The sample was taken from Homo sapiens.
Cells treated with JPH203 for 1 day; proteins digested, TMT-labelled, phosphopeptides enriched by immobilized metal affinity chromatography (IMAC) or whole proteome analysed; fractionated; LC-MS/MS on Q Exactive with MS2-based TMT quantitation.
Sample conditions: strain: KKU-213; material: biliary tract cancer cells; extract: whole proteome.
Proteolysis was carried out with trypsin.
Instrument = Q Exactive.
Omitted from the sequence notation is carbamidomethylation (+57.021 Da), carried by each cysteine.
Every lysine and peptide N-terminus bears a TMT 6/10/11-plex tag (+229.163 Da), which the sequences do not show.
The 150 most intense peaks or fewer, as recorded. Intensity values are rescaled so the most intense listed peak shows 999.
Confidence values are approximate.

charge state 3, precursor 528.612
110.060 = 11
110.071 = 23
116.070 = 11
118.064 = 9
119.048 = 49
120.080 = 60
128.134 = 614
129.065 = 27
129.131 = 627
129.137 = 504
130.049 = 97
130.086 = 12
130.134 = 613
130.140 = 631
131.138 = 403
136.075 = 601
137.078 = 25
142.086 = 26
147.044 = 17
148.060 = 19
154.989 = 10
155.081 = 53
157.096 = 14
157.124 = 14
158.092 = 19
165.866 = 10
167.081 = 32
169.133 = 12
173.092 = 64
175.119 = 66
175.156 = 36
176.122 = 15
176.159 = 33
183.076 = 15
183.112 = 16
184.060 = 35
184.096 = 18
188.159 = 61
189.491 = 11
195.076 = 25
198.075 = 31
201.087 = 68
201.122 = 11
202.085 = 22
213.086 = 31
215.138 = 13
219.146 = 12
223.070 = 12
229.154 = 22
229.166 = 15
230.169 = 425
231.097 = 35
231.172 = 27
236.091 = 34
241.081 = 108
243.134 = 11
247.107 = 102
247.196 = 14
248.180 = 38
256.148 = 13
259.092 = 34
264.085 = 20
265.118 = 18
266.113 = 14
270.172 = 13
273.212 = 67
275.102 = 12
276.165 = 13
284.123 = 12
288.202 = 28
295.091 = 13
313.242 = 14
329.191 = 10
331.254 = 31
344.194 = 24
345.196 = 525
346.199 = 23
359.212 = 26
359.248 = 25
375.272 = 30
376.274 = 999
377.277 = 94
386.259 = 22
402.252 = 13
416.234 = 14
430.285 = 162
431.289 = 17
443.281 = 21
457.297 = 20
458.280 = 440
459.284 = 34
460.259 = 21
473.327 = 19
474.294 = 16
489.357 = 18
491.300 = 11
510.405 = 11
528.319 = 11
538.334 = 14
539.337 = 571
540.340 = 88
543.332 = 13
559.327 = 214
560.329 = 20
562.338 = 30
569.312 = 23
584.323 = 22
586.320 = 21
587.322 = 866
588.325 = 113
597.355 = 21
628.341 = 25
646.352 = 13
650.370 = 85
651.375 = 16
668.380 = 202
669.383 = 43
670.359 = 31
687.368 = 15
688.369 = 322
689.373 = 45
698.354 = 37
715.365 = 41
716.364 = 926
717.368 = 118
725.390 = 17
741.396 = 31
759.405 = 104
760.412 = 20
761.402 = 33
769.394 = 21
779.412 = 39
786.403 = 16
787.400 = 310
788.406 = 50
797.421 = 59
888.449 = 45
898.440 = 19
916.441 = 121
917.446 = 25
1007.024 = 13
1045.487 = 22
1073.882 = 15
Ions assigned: y1 376.274, y2 539.337, y2(2+) 270.172, y3 668.380, y4 797.421, b1 345.196, b2 458.280, b3 587.322, b4 716.364, b5 787.400, b6 916.441, b7 1045.487, y1-NH3 359.248, y3-H2O 650.370, y4-H2O 779.412, b3-H2O 569.312, b4-H2O 698.354, b5-H2O 769.394, b6-H2O 898.440, a2 430.285, a3 559.327, a4 688.369, a5 759.405, a6 888.449, internal EA-CO 173.092, internal EA-H2O 183.076, internal EA 201.087, internal LE-CO 215.138, internal EE-CO 231.097, internal EE-H2O 241.081, internal LE 243.134, internal EE 259.092, imm(Y) 136.075, cleaved tag 230.169, tag reporter 128.134, tag reporter 129.131, tag reporter 129.137, tag reporter 130.134, tag reporter 130.140, tag reporter 131.138, imm(Y)+i 137.078, cleaved tag+i 231.172, b1+i 346.199, y1+i 377.277, a2+i 431.289, b2+i 459.284, y2+i 540.340, a3+i 560.329, b3+i 588.325, y3-H2O+i 651.375, y3+i 669.383, a4+i 689.373, b4+i 717.368, a5+i 760.412, b5+i 788.406, b6+i 917.446
Matches: {"DLEEAEEYK": "99%"}
Chemical formula: C64[13C]8H112N12[15N]2O25
Explained intensity: 85%
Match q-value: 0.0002